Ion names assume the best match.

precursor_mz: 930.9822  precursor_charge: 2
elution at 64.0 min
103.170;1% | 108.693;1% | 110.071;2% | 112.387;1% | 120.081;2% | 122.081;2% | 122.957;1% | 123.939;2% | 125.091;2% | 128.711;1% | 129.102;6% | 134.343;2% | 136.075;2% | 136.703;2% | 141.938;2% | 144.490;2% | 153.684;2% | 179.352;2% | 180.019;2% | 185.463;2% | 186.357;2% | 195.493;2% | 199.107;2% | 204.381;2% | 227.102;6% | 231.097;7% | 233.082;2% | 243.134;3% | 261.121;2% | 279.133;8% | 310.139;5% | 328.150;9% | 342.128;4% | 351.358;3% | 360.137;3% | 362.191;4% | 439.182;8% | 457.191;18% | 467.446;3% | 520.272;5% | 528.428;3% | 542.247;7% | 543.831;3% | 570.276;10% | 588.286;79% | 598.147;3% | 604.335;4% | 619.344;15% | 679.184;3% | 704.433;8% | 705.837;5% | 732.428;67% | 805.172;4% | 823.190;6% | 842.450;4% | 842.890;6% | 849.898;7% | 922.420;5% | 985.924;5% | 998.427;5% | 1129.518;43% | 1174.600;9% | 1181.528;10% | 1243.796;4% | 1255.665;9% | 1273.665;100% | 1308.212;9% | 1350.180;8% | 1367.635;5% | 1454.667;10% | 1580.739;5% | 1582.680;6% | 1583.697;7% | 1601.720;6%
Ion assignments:
y3: 362.19
y5: 588.29
y10: 1129.52
b4: 520.27
b5: 619.34
b6: 732.43
b10: 1174.60
b11: 1273.67
y2-H2O: 243.13
y5-H2O: 570.28
b11-H2O: 1255.67
a6: 704.43
int(PE-CO): 199.11
int(PE): 227.10
int(ET): 231.10
int(PET-H2O): 310.14
int(PET): 328.15
int(PED): 342.13
int(ETE): 360.14
int(PETE): 457.19
int(PEDTV): 542.25
Imm-Y: 136.08
ID: KYEVVIPEDTVPETEI
Certainty: 0.90
Alternatives: n/a
Formula: C84H133N17O30 | Calculated mass: 1859.9404 Da | Mass error: +5.1 ppm | Intensity explained: 68% | Backbone bonds with an ion: 6 of 15 | From protein: FAT atypical cadherin 1 (FAT1, A0A3Q1M5W5) | Residues: 1460-1475 | Taxon: Bos taurus | Precursor neutral mass: 1859.950 Da | Residues the ladder does not order: K1-V4, P7-T10, P12-E13, T14-I16
Likely interfering peptide: YPFSSVTEEELNFDKG/2 at m/z 931.43, with b2 261.12, y10 1181.53, y12 1367.64, y13 1454.67, y14 1601.72

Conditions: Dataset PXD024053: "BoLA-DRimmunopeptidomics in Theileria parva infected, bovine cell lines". The sample comes from Bos taurus. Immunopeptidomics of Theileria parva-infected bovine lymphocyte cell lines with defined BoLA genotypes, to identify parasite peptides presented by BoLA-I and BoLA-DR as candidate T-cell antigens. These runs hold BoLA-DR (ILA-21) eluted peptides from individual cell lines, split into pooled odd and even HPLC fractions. The peptides under study were measured in the absence of a protease digestion step.